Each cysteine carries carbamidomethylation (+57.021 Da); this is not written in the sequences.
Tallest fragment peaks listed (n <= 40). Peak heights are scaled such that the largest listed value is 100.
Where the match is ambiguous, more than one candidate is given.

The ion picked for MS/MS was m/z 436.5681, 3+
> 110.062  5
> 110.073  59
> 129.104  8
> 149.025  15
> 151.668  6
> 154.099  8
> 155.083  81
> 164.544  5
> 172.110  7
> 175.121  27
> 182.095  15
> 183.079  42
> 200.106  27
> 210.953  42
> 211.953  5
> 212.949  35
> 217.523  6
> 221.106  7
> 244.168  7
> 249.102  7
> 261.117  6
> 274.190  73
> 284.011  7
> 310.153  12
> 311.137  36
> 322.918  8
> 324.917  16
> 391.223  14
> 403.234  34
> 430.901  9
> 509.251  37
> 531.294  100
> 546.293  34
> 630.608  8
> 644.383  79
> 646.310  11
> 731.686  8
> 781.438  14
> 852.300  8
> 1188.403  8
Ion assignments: {"175.12": "y1 +R", "274.19": "y2 +V", "403.23": "y3 +E", "531.29": "y4 +Q", "644.38": "y5 +L", "781.44": "y6 +H", "391.22": "y6(2+)", "200.11": "b2 +QA", "546.29": "y9-17(2+)", "182.10": "b2-18", "183.08": "b2-17", "310.15": "b3-18", "311.14": "b3-17", "509.25": "b5-18", "646.31": "b6-18", "172.11": "a2", "110.07": "imm(H)"}
Peptide: QAQAQHLQEVR, 99%
Modifications: none | Share of listed intensity explained: 66% | Cleavages seen: 7 of 10 | From protein: Ninein-like protein (NINL, Q9Y2I6) | Residues: 1242-1252 | Stretches of unproven order: Q1-A2, Q3-Q5

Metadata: The biological material was derived from Homo sapiens. Peptides were produced with trypsin as the protease. Note that fragmentation was by HCD.